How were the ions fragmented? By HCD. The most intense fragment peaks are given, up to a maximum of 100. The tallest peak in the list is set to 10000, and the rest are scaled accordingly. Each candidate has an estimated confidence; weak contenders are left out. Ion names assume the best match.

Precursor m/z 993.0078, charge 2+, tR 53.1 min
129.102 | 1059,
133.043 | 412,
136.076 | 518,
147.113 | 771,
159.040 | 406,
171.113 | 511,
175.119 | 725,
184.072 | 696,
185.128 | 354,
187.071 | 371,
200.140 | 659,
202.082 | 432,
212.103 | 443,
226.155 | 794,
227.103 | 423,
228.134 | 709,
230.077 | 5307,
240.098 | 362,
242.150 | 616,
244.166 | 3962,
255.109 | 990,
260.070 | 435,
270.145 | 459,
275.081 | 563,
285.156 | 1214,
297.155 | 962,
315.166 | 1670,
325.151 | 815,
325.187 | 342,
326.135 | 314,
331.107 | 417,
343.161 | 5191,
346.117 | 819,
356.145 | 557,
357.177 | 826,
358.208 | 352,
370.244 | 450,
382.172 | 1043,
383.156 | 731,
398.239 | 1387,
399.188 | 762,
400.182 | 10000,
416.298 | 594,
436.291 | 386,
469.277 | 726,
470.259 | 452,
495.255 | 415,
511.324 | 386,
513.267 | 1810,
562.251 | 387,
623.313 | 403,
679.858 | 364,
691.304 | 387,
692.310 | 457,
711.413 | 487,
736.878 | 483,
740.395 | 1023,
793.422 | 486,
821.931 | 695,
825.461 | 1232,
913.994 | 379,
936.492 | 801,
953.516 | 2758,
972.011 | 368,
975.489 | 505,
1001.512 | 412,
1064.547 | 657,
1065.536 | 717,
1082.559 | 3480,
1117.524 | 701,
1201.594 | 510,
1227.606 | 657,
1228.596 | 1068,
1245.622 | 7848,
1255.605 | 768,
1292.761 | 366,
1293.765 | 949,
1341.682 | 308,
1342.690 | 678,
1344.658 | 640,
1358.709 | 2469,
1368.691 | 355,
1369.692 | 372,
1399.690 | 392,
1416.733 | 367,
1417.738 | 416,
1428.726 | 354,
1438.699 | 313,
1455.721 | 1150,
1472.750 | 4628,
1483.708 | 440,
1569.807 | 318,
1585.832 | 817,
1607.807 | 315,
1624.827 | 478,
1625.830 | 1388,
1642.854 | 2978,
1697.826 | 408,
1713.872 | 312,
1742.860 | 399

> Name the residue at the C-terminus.
Lysine, K.

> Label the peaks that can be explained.
400.182 b4 | 1245.622 y10 | 230.077 b2 | 343.161 b3 | 1472.750 y12 | 244.166 y2 | 1082.559 y9 | 1642.854 y14 | 953.516 y8 | 1358.709 y11 | 513.267 b5 | 315.166 a3 | 1625.830 y14-NH3 | 285.156 int(GLN) | 1455.721 y12-NH3 | 1228.596 y10-NH3 | 129.102 y1-H2O | 382.172 b4-H2O | 740.395 b7 | 1585.832 y13 | 325.151 b3-H2O | 936.492 y8-NH3 | 226.155 y2-H2O | 147.113 y1 | 1065.536 y9-NH3 | 228.134 int(LN) | 821.931 y14++ | 200.140 int(LN-CO) | 1064.547 y9-H2O | 1227.606 y10-H2O | 242.150 int(ALG) | 136.076 immonium Y | 171.113 int(LG) | 793.422 y13++ | 736.878 y12++ | 1624.827 y14-H2O | 202.082 a2 | 495.255 b5-H2O | 159.040 b1 | 623.313 y10++ | 691.304 b12-H2O++ | 913.994 y16++ | 679.858 y11++ | 185.128 int(AL) | 1341.682 y11-NH3

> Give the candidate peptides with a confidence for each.
[Carbamyl]-DALGLNIYEHDDKLTPK, probability 99%

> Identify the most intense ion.
The signal at m/z 400.182 is annotated b4: the first 4 residues (DALG), charge 1+.

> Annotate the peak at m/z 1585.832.
The peak at m/z 1585.832 belongs to y13, i.e. the last 13 residues (LNIYEHDDKLTPK), charge 1+.

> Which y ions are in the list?
y1, y2, y8, y9, y10, y11, y12, y13, y14 and y16.

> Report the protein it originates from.
Radixin (RDX, P35241), residues 221 to 237.